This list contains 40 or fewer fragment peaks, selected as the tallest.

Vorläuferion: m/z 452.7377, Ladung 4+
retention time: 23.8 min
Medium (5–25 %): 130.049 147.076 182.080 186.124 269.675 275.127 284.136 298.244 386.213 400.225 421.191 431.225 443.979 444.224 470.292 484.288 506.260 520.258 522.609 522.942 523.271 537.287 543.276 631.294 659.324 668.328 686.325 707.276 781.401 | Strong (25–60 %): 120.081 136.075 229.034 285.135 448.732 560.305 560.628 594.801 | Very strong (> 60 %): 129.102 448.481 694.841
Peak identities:
y9 2+: 537.287
y10 2+ +D: 594.801
y11 2+ +E: 659.324
y12 2+ +A: 694.841
y13 3+ +K: 506.260
y12-NH3 2+: 686.325
prec-NH3 4+: 448.481
immonium Y: 136.075
prec-NH3 4+ isotope: 448.732
Possible peptides: {"KYKAEDEVQRERVSA": "90%"}
Modifications: none
Molecular formula: C76H126N24O27
Calculated monoisotopic mass: 1806.9224 Da
Cleavages seen: 5 of 14
Protein: Heat shock 70 kDa protein 1A (HSPA1A, P0DMV8)
Protein's organism: Homo sapiens
Measured neutral mass: 1806.922 Da
Order taken from the database: K1-Y2, E7-A15

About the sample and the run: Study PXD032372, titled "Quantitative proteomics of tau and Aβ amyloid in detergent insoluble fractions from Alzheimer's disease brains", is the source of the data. The sample analysed here came from Homo sapiens. Recorded for this sample: material: frontal cortex; clinical group: Alzheimer's disease. Proteins were proteolysed with Lys-N. Run on Orbitrap Eclipse, fragmented with HCD.